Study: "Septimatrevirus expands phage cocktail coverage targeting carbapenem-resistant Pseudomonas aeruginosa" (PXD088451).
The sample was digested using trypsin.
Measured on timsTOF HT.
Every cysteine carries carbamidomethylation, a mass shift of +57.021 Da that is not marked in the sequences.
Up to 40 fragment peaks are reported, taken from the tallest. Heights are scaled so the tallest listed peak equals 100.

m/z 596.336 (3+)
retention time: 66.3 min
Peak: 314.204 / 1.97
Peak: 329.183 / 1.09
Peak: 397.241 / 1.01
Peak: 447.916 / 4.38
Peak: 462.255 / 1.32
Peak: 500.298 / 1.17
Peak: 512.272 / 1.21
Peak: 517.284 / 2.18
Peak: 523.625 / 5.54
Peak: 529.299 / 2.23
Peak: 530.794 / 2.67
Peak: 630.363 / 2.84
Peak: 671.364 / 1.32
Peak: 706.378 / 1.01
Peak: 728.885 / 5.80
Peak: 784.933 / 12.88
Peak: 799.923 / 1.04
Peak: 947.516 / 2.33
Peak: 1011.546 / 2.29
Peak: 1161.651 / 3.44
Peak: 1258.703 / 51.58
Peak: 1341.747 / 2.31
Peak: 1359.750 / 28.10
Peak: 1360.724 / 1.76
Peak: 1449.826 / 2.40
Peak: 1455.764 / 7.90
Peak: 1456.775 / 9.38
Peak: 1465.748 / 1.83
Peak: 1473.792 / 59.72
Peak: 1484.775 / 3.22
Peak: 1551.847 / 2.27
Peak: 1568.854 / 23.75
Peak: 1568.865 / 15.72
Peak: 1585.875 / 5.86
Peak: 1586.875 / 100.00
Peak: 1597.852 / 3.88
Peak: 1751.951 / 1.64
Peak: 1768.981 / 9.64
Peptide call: SILNTPTLTIRN[+0.9840]DVTK (very likely)
Modifications: deamidation on N12; Calculated mass: 1785.9836 Da; Matched intensity: 79%; Bonds covered: 7 of 15; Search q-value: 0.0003; Source protein: Tail fiber protein (A0A6M4BD05); Residues: 7-22; Precursor neutral mass: 1785.986 Da; Order not fixed by the main ion series: S1-I2, T7-L8, T9-N12, D13-K16
Interpreted peaks:
Peak: 314.204 / 1.97 <b3>
Peak: 329.183 / 1.09 <int LNT>
Peak: 397.241 / 1.01 <unassigned>
Peak: 447.916 / 4.38 <unassigned>
Peak: 462.255 / 1.32 <y4>
Peak: 500.298 / 1.17 <unassigned>
Peak: 512.272 / 1.21 <b5-NH3>
Peak: 517.284 / 2.18 <unassigned>
Peak: 523.625 / 5.54 <unassigned>
Peak: 529.299 / 2.23 <b5>
Peak: 530.794 / 2.67 <unassigned>
Peak: 630.363 / 2.84 <unassigned>
Peak: 671.364 / 1.32 <y12-H2O 2+>
Peak: 706.378 / 1.01 <unassigned>
Peak: 728.885 / 5.80 <y13-NH3 2+>
Peak: 784.933 / 12.88 <y14-H2O 2+>
Peak: 799.923 / 1.04 <unassigned>
Peak: 947.516 / 2.33 <y8>
Peak: 1011.546 / 2.29 <unassigned>
Peak: 1161.651 / 3.44 <y10>
Peak: 1258.703 / 51.58 <y11>
Peak: 1341.747 / 2.31 <y12-H2O>
Peak: 1359.750 / 28.10 <y12>
Peak: 1360.724 / 1.76 <unassigned>
Peak: 1449.826 / 2.40 <unassigned>
Peak: 1455.764 / 7.90 <y13-H2O>
Peak: 1456.775 / 9.38 <y13-NH3>
Peak: 1465.748 / 1.83 <unassigned>
Peak: 1473.792 / 59.72 <y13>
Peak: 1484.775 / 3.22 <unassigned>
Peak: 1551.847 / 2.27 <unassigned>
Peak: 1568.854 / 23.75 <unassigned>
Peak: 1568.865 / 15.72 <y14-H2O>
Peak: 1585.875 / 5.86 <unassigned>
Peak: 1586.875 / 100.00 <y14>
Peak: 1597.852 / 3.88 <unassigned>
Peak: 1751.951 / 1.64 <unassigned>
Peak: 1768.981 / 9.64 <unassigned>